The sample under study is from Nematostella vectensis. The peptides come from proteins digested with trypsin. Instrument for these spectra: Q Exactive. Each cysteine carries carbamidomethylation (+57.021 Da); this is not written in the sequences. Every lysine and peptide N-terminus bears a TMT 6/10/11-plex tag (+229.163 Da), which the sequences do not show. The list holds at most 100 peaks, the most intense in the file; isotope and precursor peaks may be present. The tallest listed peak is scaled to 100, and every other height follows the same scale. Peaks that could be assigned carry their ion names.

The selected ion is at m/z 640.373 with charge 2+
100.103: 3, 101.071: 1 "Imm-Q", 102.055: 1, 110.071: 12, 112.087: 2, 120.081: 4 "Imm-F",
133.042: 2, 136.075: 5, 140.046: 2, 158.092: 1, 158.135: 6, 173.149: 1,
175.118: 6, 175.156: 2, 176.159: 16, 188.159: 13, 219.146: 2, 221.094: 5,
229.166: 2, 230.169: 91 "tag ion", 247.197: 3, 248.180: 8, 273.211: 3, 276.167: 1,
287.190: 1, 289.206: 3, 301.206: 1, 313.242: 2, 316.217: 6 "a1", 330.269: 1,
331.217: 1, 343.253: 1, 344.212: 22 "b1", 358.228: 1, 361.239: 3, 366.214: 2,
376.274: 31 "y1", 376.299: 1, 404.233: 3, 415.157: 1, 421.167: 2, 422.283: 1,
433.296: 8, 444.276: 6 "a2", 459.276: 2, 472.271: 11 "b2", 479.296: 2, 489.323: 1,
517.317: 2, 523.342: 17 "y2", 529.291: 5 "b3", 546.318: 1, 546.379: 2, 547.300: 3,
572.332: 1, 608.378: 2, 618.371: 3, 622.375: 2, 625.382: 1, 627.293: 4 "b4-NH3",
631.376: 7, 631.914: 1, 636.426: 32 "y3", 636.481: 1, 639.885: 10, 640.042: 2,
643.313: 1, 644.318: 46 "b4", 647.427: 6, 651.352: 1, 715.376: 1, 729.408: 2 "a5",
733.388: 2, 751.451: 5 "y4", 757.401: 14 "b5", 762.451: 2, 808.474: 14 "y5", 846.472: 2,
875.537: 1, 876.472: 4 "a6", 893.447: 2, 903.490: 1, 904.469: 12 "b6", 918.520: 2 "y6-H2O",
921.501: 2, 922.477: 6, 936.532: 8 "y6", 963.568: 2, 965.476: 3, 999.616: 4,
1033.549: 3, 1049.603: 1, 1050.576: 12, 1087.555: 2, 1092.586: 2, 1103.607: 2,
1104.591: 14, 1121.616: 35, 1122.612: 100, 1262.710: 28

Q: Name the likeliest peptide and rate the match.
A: NQGDLFK [0.99]

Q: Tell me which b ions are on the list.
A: b1, b2, b3, b4, b5 and b6.

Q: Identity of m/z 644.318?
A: m/z 644.318 corresponds to b4, i.e. the first 4 residues (NQGD), charge 1+.

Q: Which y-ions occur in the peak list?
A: y1, y2, y3, y4, y5 and y6.

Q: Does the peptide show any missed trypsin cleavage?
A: Zero missed sites.